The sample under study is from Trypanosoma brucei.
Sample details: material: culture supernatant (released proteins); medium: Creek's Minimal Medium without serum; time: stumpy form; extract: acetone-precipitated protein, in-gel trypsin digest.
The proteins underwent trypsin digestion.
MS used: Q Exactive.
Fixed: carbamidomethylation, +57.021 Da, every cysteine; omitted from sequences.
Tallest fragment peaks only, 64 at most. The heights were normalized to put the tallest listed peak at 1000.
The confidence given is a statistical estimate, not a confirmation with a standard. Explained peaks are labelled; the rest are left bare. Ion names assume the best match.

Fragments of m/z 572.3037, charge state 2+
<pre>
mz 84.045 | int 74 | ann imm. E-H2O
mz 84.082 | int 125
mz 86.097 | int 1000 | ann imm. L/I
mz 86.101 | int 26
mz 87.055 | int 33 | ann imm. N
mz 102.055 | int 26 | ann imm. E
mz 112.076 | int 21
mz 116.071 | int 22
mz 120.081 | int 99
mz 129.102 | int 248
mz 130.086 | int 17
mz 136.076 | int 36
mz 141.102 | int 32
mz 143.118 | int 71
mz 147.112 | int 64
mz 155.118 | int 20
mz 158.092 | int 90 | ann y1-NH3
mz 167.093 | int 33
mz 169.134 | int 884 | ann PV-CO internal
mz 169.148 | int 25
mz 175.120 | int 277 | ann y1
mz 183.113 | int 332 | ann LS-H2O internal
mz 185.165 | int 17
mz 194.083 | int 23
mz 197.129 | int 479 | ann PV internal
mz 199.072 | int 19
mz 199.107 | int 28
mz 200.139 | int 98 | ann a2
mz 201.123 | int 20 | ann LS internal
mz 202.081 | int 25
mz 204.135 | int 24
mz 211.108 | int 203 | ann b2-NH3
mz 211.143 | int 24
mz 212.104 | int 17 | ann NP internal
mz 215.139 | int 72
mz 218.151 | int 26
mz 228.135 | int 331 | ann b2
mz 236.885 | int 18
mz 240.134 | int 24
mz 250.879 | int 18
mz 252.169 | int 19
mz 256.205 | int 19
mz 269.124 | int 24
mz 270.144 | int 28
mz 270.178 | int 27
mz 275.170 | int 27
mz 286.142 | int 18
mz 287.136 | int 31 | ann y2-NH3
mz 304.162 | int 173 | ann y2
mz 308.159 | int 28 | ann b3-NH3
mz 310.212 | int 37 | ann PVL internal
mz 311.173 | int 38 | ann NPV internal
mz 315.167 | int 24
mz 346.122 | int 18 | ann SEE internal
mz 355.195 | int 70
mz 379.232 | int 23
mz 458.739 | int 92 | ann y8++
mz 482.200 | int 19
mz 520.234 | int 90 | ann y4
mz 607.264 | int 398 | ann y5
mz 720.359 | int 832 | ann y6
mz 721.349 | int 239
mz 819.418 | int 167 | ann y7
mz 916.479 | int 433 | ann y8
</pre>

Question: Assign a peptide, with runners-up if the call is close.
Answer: LNPVLSSEER
Conf.: 99%
Next best: none

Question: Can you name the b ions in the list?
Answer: b2.

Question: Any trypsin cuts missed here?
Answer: None present.

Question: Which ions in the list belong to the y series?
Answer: y1, y2, y4, y5, y6, y7 and y8.

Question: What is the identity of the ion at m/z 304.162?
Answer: Identity of m/z 304.162: y2 - the last 2 residues (ER), charge 1+.